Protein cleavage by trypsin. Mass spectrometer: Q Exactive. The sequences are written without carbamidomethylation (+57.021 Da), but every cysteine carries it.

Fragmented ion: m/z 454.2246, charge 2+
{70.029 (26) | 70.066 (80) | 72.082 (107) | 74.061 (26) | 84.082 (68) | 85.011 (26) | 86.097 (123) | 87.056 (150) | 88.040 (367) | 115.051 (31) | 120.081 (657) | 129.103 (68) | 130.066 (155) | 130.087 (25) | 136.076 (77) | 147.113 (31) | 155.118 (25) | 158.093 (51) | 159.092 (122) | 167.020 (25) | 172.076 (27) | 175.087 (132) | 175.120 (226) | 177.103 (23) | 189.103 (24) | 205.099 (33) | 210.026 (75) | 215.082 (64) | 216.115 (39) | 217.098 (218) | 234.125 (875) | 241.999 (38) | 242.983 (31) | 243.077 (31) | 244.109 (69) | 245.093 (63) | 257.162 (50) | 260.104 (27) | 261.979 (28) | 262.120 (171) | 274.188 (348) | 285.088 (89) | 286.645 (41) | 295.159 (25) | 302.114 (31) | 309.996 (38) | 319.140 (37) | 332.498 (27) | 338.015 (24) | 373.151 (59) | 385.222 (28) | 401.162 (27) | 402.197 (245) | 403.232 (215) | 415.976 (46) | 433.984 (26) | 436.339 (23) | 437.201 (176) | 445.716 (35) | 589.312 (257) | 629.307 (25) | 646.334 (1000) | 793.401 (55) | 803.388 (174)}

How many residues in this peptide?
It contains 7 residues.

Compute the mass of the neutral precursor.
(m/z − 1.00728) × 2 = 906.435 Da.

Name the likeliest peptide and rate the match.
NFGWEVR
Confidence: 99%

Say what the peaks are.
Imm-V	72.08
a1	87.06
Imm-F	120.08
y1-NH3	158.09
Imm-W	159.09
y1	175.12
internal-FG-CO	177.10
internal-FG	205.10
a2	234.13
b2-H2O	244.11
b2-NH3	245.09
y2-NH3	257.16
b2	262.12
y2	274.19
y4-NH3 2+	286.65
y4 2+	295.16
b3-NH3	302.11
b3	319.14
internal-GWE	373.15
y3-H2O	385.22
y3	403.23
precursor-NH3 2+	445.72
y4	589.31
y5-NH3	629.31
y5	646.33
y6	793.40

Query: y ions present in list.
y1, y2, y3, y4, y5 and y6.

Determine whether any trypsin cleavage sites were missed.
None.

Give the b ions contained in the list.
b2 and b3.